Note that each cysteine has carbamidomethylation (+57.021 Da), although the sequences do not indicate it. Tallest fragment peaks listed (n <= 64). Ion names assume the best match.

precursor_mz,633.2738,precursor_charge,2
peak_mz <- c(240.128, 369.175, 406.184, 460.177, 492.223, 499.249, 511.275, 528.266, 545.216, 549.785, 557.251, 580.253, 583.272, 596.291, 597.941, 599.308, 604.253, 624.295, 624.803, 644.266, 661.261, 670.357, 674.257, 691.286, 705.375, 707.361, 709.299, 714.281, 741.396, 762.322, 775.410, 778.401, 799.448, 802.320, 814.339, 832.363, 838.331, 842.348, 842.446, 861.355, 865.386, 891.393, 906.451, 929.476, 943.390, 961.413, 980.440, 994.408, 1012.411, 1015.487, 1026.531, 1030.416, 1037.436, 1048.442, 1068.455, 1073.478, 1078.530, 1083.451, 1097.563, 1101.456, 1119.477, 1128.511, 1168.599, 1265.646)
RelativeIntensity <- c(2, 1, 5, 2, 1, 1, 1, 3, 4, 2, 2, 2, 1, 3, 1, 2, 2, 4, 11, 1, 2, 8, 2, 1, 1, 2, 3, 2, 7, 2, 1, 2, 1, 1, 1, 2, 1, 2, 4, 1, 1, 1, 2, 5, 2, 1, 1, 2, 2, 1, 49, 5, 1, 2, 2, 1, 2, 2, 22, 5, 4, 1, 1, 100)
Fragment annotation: 709.299 -> y7, 1037.436 -> y11, 557.251 -> b6, 961.413 -> b10, 1048.442 -> b11 +S, 1119.477 -> b12 +A, 604.253 -> y6-H2O, 691.286 -> y7-H2O, 842.348 -> b9-H2O, 943.390 -> b10-H2O
ID: VEAGAESSETSAQ (prob. 90%)
PTMs: none
Chemical formula: C49H80N14O25
Calculated monoisotopic mass: 1264.5419 Da
Explained intensity: 7%
Taxon: Periconia digitata
Observed mass: 1264.533 Da
Specificity: one end was not made by the enzyme
Stretches of unproven order: V1-E2, A3-E6, S7-T10

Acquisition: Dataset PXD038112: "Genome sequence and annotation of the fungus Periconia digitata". Biological source: Periconia digitata. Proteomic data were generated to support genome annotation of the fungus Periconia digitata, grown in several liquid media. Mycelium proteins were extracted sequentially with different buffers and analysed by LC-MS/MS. Conditions of this sample: strain: Y3 (CNCM I-4278); material: mycelium. enzyme=trypsin. MS/MS acquired on timsTOF Pro.